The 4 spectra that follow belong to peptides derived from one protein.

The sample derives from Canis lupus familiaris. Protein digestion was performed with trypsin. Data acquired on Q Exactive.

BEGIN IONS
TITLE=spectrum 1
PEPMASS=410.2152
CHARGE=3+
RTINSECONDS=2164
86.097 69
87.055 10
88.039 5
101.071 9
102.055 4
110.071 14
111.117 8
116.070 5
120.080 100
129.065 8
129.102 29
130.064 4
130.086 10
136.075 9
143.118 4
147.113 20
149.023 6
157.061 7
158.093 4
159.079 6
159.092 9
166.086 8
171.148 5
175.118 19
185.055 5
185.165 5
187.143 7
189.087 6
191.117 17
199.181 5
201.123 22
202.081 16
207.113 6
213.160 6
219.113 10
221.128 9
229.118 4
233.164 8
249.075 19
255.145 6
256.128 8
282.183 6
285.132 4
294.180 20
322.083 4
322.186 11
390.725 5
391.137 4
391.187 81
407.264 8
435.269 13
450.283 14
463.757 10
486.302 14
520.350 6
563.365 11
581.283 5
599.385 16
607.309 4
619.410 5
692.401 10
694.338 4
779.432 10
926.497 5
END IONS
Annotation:
ion	m/z
y1	147.113
y3	450.283
y4	563.365
y4 2+	282.183
y5	692.401
y6	779.432
y7	926.497
y7 2+	463.757
b2	202.081
y1-H2O	129.102
y1-NH3	130.086
b2-NH3	185.055
a1	87.055
L/I immonium	86.097
E immonium	102.055
F immonium	120.080
Sequences that fit: {"NSTFSEIFRK": "99%"}

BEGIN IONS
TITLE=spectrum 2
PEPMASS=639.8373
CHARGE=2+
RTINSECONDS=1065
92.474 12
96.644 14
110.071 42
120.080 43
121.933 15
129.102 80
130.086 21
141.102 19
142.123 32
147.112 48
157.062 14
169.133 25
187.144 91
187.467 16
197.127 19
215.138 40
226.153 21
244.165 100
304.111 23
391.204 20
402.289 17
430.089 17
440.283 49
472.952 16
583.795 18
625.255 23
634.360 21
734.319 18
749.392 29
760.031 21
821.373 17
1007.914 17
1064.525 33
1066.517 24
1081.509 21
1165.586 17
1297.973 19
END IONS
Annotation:
ion	m/z
y1	147.112
y2	244.165
y4	440.283
y6	634.360
y7	749.392
y10	1064.525
y11	1165.586
b2	215.138
y1-H2O	129.102
y1-NH3	130.086
y2-H2O	226.153
b2-H2O	197.127
b8-H2O	821.373
a2	187.144
int. TSD	304.111
int. GHPV	391.204
H immonium	110.071
Sequences that fit: {"ITSDLDGHPVPK": "99%"}

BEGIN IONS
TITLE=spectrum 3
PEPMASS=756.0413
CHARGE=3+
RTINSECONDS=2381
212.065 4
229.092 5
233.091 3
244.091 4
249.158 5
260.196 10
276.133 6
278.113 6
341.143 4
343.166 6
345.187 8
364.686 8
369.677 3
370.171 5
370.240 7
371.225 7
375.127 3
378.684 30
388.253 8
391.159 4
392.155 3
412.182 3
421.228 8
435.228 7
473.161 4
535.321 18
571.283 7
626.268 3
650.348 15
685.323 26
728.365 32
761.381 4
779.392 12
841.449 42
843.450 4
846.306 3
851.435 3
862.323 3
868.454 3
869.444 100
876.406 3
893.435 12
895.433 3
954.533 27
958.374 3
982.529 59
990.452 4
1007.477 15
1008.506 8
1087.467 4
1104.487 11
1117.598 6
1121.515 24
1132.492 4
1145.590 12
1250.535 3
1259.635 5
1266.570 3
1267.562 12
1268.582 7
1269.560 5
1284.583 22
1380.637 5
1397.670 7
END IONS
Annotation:
ion	m/z
y2	260.196
y3	388.253
y4	535.321
y5	650.348
y6	779.392
y7	893.435
y8	1007.477
y9	1121.515
y10	1284.583
y11	1397.670
b3	345.187
b5	571.283
b6	685.323
b6 2+	343.166
b7 2+	378.684
b8	869.444
b8 2+	435.228
b9	982.529
b10	1145.590
b11	1259.635
y3-NH3	371.225
y6-H2O	761.381
y7-NH3	876.406
y8-NH3	990.452
y9-NH3	1104.487
y10-H2O	1266.570
y10-NH3	1267.562
y11-NH3	1380.637
b7-H2O 2+	369.677
b7-NH3 2+	370.171
b8-H2O	851.435
a8	841.449
a9	954.533
a10	1117.598
int. NN	229.092
int. EN	244.091
int. FQ	276.133
int. YN	278.113
int. PEN	341.143
int. DFQ	391.159
int. YNN	392.155
int. PENA	412.182
int. NNED	473.161
Sequences that fit: {"TSRPENAIIYNNNEDFQIK": "99%"}

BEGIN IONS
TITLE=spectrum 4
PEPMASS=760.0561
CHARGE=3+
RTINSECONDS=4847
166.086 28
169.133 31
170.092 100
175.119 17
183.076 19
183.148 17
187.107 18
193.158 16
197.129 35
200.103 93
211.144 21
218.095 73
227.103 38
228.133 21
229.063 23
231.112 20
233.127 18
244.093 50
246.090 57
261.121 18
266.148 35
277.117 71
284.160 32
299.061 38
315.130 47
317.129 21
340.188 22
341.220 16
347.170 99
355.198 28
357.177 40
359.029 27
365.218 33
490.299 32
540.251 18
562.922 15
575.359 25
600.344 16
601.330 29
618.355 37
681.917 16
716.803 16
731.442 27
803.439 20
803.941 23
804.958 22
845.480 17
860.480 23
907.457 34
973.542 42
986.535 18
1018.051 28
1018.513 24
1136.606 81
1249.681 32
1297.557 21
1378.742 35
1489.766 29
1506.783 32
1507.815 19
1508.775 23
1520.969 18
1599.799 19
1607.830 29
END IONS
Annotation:
ion	m/z
y4	490.299
y5	618.355
y6	731.442
y8	973.542
y9	1136.606
y10	1249.681
y11	1378.742
y12	1506.783
y13 2+	803.439
b2	246.090
b3	317.129
y5-H2O	600.344
y5-NH3	601.330
y12-NH3	1489.766
b2-NH3	229.063
a2	218.095
int. ADQ	315.130
int. QIV	341.220
int. DQI	357.177
y13 2+ M+1	803.941
Sequences that fit: {"NMADQIVQEIYNQIQSQKK": "99%"}

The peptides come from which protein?
transketolase (TKT, A0A8P0P403).

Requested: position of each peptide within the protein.
ITSDLDGHPVPK (179-190), NMADQIVQEIYNQIQSQKK (341-359), NSTFSEIFRK (420-429), TSRPENAIIYNNNEDFQIK (548-566).

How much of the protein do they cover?
Coverage = 60/715 residues = 8%.